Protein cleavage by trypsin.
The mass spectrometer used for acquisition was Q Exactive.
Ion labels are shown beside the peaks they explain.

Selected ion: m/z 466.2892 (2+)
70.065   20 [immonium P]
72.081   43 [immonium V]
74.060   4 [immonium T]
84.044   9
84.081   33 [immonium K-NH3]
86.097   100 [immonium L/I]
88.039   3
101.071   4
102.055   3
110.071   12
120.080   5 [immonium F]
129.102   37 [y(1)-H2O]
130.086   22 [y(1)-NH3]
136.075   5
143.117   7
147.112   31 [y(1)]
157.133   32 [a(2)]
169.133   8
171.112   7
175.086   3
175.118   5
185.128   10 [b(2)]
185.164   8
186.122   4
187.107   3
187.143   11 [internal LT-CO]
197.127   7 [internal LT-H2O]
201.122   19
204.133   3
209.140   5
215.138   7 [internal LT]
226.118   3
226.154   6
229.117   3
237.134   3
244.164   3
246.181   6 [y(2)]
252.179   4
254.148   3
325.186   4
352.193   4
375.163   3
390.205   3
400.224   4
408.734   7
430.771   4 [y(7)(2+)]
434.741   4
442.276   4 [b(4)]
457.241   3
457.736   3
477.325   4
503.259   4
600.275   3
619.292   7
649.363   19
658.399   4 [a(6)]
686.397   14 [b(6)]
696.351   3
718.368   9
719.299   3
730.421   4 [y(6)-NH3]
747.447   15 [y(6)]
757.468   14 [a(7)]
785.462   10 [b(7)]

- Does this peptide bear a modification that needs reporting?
  No reportable modification.

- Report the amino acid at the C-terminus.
  Lysine (K).

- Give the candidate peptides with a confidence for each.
  ALTRPFVK (99%)